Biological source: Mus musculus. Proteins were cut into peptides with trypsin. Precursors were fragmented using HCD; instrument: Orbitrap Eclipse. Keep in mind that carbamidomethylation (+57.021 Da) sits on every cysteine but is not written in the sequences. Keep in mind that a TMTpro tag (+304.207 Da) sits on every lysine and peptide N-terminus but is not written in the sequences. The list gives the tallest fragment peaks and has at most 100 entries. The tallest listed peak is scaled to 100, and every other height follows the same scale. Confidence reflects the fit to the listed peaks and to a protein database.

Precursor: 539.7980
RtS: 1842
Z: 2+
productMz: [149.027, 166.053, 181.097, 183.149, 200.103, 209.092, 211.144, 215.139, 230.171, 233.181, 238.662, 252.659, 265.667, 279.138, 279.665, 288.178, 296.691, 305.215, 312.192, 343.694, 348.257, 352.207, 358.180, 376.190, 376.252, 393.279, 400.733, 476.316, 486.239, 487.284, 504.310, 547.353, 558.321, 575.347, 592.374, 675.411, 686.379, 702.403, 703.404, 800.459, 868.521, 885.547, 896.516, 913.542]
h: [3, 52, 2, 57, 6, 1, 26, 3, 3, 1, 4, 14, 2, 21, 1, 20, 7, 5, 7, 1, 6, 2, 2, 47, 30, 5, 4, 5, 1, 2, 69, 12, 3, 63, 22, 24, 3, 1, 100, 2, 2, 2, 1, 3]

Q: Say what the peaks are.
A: 166.053 = y1, 183.149 = internal PI-28, 200.103 = internal QA, 211.144 = internal PI, 215.139 = y2-64, 279.138 = y2, 305.215 = cleaved tag, 312.192 = y3-64, 348.257 = a1, 358.180 = y3-18, 376.190 = y3, 376.252 = b1, 476.316 = a2, 486.239 = y4-18, 487.284 = b2-17, 504.310 = b2, 547.353 = a3, 558.321 = b3-17, 575.347 = b3, 675.411 = a4, 686.379 = b4-17, 703.404 = b4, 800.459 = b5, 885.547 = a6, 896.516 = b6-17, 913.542 = b6

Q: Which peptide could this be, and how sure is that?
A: AQAQPIM[Oxidation] [very high]

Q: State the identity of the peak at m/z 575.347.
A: Ion: b3. m/z: 575.347. Corresponds to the first 3 residues (AQA), charge 1+.

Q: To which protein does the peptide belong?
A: ATP synthase peripheral stalk subunit b, mitochondrial (Atp5pb, Q9CQQ7), residues 250 to 256.

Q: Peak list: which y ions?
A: y1, y2 and y3.